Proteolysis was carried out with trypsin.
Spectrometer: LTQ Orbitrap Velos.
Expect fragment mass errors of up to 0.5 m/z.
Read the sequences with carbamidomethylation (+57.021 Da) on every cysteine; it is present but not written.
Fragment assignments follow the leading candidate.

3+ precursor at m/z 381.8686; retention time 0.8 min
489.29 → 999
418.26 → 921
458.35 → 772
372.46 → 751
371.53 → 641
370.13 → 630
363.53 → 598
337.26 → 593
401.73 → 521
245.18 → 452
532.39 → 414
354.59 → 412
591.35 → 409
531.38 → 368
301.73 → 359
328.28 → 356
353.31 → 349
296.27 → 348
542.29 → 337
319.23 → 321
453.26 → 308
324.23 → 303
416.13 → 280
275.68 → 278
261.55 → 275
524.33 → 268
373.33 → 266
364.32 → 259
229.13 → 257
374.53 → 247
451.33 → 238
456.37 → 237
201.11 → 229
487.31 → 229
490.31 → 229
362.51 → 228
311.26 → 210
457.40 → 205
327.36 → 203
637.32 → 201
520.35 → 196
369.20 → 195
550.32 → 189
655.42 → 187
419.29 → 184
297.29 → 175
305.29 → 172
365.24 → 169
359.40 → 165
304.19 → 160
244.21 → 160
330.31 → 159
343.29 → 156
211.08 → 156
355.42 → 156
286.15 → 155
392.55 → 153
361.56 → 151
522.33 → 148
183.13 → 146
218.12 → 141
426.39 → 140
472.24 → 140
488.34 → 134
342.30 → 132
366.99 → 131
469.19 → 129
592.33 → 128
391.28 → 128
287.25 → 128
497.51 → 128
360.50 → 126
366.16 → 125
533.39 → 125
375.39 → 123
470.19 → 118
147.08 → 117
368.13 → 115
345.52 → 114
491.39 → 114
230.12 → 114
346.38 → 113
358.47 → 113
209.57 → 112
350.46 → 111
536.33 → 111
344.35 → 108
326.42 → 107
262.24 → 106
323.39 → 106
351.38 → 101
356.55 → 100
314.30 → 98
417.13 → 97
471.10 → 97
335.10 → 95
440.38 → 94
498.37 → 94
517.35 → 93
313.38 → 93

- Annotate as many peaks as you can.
  304.19  y2 +ER
418.26  y3 +N
489.29  y4 +A
301.73  y5^2 +L
337.26  y6^2 +A
401.73  y7^2 +E
458.35  y8^2 +L
229.13  b2 +EV
342.30  b3 +L
542.29  b5 +EA
655.42  b6 +L
328.28  b6^2
419.29  y3 isotope
490.31  y4 isotope

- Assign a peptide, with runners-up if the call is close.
  EVLEALANER
Reliability: secure

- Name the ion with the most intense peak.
  m/z 489.29 is labelled y4, which refers to the last 4 residues (ANER), charge 1+.